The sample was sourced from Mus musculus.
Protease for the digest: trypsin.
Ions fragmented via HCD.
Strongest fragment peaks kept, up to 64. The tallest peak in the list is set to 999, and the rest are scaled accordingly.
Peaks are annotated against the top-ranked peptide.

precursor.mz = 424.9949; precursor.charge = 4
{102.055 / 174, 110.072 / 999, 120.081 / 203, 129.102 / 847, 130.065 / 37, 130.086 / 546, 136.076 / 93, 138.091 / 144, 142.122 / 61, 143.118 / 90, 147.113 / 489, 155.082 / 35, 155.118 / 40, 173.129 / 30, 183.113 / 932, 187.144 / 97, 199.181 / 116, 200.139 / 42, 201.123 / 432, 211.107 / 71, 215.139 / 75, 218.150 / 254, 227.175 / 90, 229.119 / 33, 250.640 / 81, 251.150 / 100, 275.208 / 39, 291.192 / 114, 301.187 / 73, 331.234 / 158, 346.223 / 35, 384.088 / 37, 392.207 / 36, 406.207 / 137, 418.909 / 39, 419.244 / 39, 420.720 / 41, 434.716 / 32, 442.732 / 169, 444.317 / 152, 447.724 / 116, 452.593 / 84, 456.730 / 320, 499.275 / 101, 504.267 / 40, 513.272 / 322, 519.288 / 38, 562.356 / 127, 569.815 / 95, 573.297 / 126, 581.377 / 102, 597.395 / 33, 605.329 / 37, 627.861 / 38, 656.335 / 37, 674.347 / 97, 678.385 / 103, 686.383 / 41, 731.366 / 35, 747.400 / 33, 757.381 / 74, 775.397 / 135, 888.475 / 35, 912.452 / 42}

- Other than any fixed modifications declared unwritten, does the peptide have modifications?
  None to report.

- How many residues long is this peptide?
  15 residues in total.

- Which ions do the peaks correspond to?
  y1 +K at 147.113, y2 +A at 218.150, y3 +L at 331.234, y4 +L at 444.317, y5 +H at 581.377, y5++ at 291.192, y11++ at 627.861, y11+++ at 418.909, y12++ +T at 678.385, y12+++ at 452.593, b2 +EV at 229.119, b6 at 686.383, y1-H2O at 129.102, y1-NH3 at 130.086, y2-H2O at 200.139, b2-H2O at 211.107, a1 at 102.055, a2 at 201.123, LT-CO internal at 187.144, LL-CO internal at 199.181, LT internal at 215.139, LL internal at 227.175, HL internal at 251.150, imm H at 110.072, y11+++ isotope at 419.244

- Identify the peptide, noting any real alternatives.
  EVLTSRLDTTHLLAK
Estimated confidence: 99%